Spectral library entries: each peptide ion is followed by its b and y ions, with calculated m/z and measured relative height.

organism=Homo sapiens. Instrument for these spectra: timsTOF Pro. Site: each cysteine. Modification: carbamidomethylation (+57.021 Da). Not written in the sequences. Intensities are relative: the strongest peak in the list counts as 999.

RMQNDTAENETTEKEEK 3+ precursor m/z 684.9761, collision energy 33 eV
<peaks>
1. [276.155]=689 (y2)
2. [288.149]=321 (b2)
3. [416.207]=115 (b3)
4. [432.719]=115 (y7^2)
5. [473.706]=678 (b8^2)
6. [497.240]=459 (y8^2)
7. [530.250]=769 (b4)
8. [554.262]=459 (y9^2)
9. [595.249]=769 (b10^2)
10. [618.783]=276 (y10^2)
11. [645.277]=448 (b5)
12. [645.773]=700 (b11^2)
13. [662.336]=138 (y5)
14. [746.325]=402 (b6)
15. [760.818]=517 (b13^2)
16. [763.383]=390 (y6)
17. [817.362]=792 (b7)
18. [819.360]=494 (y14^2)
19. [864.431]=919 (y7)
20. [946.405]=241 (b8)
21. [953.908]=287 (b16^2)
22. [993.474]=999 (y8)
23. [1060.448]=655 (b9)
24. [1236.559]=815 (y10)
25. [1307.596]=620 (y11)
</peaks>

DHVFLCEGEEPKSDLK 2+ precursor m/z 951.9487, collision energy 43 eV
<peaks>
1. [253.093]=398 (b2)
2. [260.197]=472 (y2)
3. [352.162]=592 (b3)
4. [375.224]=250 (y3)
5. [462.256]=204 (y4)
6. [499.230]=703 (b4)
7. [590.351]=213 (y5)
8. [612.314]=592 (b5)
9. [687.404]=999 (y6)
10. [772.345]=278 (b6)
11. [816.446]=102 (y7)
12. [901.387]=92 (b7)
13. [958.409]=426 (b8)
14. [1002.510]=462 (y9)
15. [1087.451]=222 (b9)
16. [1131.553]=453 (y10)
17. [1216.494]=490 (b10)
18. [1291.583]=92 (y11)
19. [1404.667]=92 (y12)
20. [1551.736]=407 (y13)
</peaks>

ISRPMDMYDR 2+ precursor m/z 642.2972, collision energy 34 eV
<peaks>
1. [357.224]=847 (b3)
2. [453.209]=443 (y3)
3. [584.250]=658 (y4)
4. [699.277]=480 (y5)
5. [700.345]=999 (b6)
6. [830.317]=152 (y6)
7. [831.385]=455 (b7)
8. [927.370]=721 (y7)
9. [994.448]=316 (b8)
10. [1109.475]=468 (b9)
</peaks>

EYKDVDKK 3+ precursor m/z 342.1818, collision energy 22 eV
<peaks>
1. [275.208]=786 (y2)
2. [390.235]=999 (y3)
3. [448.248]=746 (y7^2)
4. [489.303]=133 (y4)
5. [604.330]=546 (y5)
6. [732.425]=333 (y6)
</peaks>

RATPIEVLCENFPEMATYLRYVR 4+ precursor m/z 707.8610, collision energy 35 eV
<peaks>
1. [384.224]=178 (b7^2)
2. [520.781]=115 (b9^2)
3. [642.324]=261 (b11^2)
4. [651.337]=269 (y10^2)
5. [668.373]=999 (b6)
6. [699.864]=411 (y11^2)
7. [764.385]=103 (b13^2)
8. [767.441]=679 (b7)
9. [773.398]=296 (y12^2)
10. [880.525]=257 (b8)
11. [894.426]=229 (b15^2)
12. [894.941]=521 (y14^2)
13. [970.547]=87 (y7)
14. [974.956]=269 (y15^2)
15. [1031.498]=241 (y16^2)
16. [1040.556]=99 (b9)
17. [1283.641]=99 (b11)
</peaks>

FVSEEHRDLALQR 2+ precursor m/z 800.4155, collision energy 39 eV
<peaks>
1. [247.144]=196 (b2)
2. [303.178]=410 (y2)
3. [487.299]=963 (y4)
4. [600.383]=981 (y5)
5. [715.410]=375 (y6)
6. [729.320]=999 (b6)
7. [871.511]=214 (y7)
8. [885.421]=856 (b7)
9. [1000.448]=392 (b8)
10. [1425.712]=910 (b12)
</peaks>

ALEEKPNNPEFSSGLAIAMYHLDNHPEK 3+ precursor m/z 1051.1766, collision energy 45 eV
<peaks>
1. [314.171]=684 (b3)
2. [373.208]=585 (y3)
3. [443.214]=657 (b4)
4. [510.267]=207 (y4)
5. [571.309]=801 (b5)
6. [576.775]=108 (y9^2)
7. [624.310]=522 (y5)
8. [642.296]=594 (y10^2)
9. [668.361]=243 (b6)
10. [677.814]=459 (y11^2)
11. [678.825]=198 (b12^2)
12. [734.356]=594 (y12^2)
13. [739.337]=999 (y6)
14. [750.852]=351 (b14^2)
15. [769.875]=603 (y13^2)
16. [807.394]=585 (b15^2)
17. [826.417]=108 (y14^2)
18. [852.421]=234 (y7)
19. [896.447]=342 (b8)
20. [899.455]=702 (b17^2)
21. [934.973]=405 (b18^2)
22. [941.959]=531 (y17^2)
23. [989.480]=216 (y8)
24. [1015.494]=450 (y18^2)
25. [1122.543]=342 (b10)
26. [1128.541]=459 (y20^2)
27. [1150.554]=207 (b21^2)
28. [1152.543]=459 (y9)
29. [1207.096]=234 (b22^2)
30. [1264.610]=333 (b23^2)
31. [1269.611]=198 (b11)
32. [1283.584]=477 (y10)
33. [1291.111]=423 (y23^2)
34. [1321.631]=414 (b24^2)
35. [1354.621]=225 (y11)
36. [1355.158]=351 (y24^2)
37. [1356.643]=126 (b12)
38. [1538.742]=189 (y13)
39. [1540.743]=513 (y27^2)
40. [1613.781]=342 (b15)
</peaks>

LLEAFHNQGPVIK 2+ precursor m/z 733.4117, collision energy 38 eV
<peaks>
1. [227.175]=123 (b2)
2. [260.197]=999 (y2)
3. [356.218]=286 (b3)
4. [427.255]=241 (b4)
5. [456.318]=264 (y4)
6. [513.340]=404 (y5)
7. [574.324]=236 (b5)
8. [641.398]=309 (y6)
9. [711.382]=460 (b6)
10. [755.441]=303 (y7)
11. [825.425]=292 (b7)
12. [892.500]=337 (y8)
13. [953.484]=152 (b8)
14. [1010.505]=600 (b9)
15. [1039.568]=281 (y9)
16. [1107.558]=253 (b10)
17. [1110.605]=140 (y10)
18. [1206.627]=152 (b11)
19. [1239.648]=118 (y11)
20. [1319.711]=79 (b12)
</peaks>

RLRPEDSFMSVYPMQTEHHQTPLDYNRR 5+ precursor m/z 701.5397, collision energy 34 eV
<peaks>
1. [384.212]=568 (b6^2)
2. [501.262]=620 (b8^2)
3. [517.773]=599 (y8^2)
4. [566.782]=515 (b9^2)
5. [608.326]=252 (y4)
6. [610.298]=841 (b10^2)
7. [650.331]=463 (y10^2)
8. [659.832]=641 (b11^2)
9. [718.861]=631 (y11^2)
10. [741.364]=620 (b12^2)
11. [783.382]=442 (y12^2)
12. [855.411]=305 (b14^2)
13. [897.935]=579 (y14^2)
14. [963.455]=999 (y15^2)
15. [1011.982]=105 (y16^2)
</peaks>

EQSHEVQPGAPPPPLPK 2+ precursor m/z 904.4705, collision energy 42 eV
<peaks>
1. [244.166]=903 (y2)
2. [357.250]=340 (y3)
3. [454.302]=999 (y4)
4. [1354.639]=163 (b13)
5. [1451.691]=303 (b14)
6. [1564.775]=170 (b15)
</peaks>

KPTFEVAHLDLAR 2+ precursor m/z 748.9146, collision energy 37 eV
<peaks>
1. [226.155]=345 (b2)
2. [327.203]=521 (b3)
3. [359.240]=539 (y3)
4. [474.267]=407 (y4)
5. [474.271]=97 (b4)
6. [587.351]=999 (y5)
7. [603.314]=389 (b5)
8. [702.382]=610 (b6)
9. [724.410]=195 (y6)
10. [773.419]=548 (b7)
11. [795.447]=654 (y7)
12. [894.516]=858 (y8)
13. [910.478]=327 (b8)
14. [1023.558]=88 (y9)
15. [1023.562]=256 (b9)
16. [1138.589]=477 (b10)
17. [1170.627]=362 (y10)
18. [1271.674]=212 (y11)
19. [1368.727]=97 (y12)
</peaks>